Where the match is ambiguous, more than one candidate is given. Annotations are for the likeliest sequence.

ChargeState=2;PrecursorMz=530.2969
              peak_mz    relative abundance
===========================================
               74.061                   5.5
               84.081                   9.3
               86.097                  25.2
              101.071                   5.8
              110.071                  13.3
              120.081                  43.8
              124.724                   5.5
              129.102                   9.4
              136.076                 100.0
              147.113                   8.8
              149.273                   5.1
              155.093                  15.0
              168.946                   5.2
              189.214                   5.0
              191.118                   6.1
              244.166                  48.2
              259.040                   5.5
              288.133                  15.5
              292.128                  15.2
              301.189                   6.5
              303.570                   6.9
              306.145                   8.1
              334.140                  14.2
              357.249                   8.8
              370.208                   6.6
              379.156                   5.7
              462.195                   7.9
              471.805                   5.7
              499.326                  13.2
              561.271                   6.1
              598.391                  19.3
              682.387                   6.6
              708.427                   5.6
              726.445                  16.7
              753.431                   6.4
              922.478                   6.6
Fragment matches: y1 at 147.113; y2 at 244.166; y3 at 357.249; y5 at 499.326; y6 at 598.391; y7 at 726.445; b3 at 334.140; b4 at 462.195; b5 at 561.271; y1-18 at 129.102; a3 at 306.145; internal-YQ at 292.128; internal-QVAA at 370.208; immonium K-17 at 84.081; immonium L/I at 86.097; immonium Q at 101.071; immonium Y at 136.076
Sequence: (fo)-AAYQVAALPK (prob. 90%)
Molecular formula: C49H78N12O14; Intensity explained: 65%; Cleavages seen: 6 of 9; Protein's organism: Bos taurus; Order not fixed by the main ion series: A1-Y3

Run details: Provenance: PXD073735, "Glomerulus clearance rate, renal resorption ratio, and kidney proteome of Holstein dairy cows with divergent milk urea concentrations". The material is from Bos taurus. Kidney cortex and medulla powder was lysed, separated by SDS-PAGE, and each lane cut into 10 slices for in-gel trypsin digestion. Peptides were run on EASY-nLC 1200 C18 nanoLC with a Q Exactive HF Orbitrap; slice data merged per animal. Sample conditions: strain: German Holstein; material: kidney cortex and medulla; medium: total mixed ration, 15% crude protein. Cleavage enzyme: trypsin. The peptides were measured on Q Exactive HF.